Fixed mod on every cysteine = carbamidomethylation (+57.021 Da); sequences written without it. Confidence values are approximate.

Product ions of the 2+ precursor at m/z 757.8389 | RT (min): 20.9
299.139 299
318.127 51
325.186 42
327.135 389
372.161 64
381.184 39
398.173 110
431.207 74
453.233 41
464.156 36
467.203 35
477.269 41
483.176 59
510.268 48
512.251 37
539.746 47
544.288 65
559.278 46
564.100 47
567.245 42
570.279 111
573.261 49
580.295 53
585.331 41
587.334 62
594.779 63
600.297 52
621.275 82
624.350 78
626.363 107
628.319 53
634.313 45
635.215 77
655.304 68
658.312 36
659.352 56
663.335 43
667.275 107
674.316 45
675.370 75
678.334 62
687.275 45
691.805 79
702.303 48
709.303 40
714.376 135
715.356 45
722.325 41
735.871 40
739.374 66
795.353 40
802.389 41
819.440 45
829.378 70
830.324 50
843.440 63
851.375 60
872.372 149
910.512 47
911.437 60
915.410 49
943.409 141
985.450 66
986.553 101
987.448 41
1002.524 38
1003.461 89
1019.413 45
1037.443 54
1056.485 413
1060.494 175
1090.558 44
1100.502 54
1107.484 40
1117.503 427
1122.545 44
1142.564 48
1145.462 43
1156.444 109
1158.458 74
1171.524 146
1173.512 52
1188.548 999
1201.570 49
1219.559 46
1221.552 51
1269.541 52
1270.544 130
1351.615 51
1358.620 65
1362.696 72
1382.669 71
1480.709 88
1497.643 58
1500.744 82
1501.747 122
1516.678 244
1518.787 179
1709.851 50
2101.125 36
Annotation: a2 = 299.139 | b2 = 327.135 | b3 = 398.173 | y11^2 = 594.779 | internal PHYIL = 624.350 | y5 = 659.352 | y6-17 = 739.374 | y7 = 843.440 | y8-18 = 985.450 | y8 = 1003.461 | y9 = 1060.494 | y10 = 1117.503 | b10 = 1156.444 | y11-17 = 1171.524 | y11 = 1188.548 | b11 = 1269.541 | y12 = 1351.615
Best match: YYAGGCSPHYILN
Estimated confidence: 99%
Theoretical neutral mass: 1513.6660 Da | Mass error: -1.8 ppm | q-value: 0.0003 | Protein match: Complement component C8 beta chain (C8B, P07358) | Position in protein: 195-207 | Organism: Homo sapiens | Precursor neutral mass: 1513.663 Da

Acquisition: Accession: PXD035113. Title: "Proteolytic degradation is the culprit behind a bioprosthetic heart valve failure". The biological source of the sample is Homo sapiens. The study asks which factors drive structural valve deterioration of bioprosthetic heart valves fixed with ethylene glycol diglycidyl ether (EGDE) instead of glutaraldehyde. Proteomes of EGDE-treated bioprosthetic valves explanted because of structural valve deterioration were compared with native aortic valves excised for calcific aortic valve disease. Protease for the digest: trypsin. Instrument: maXis.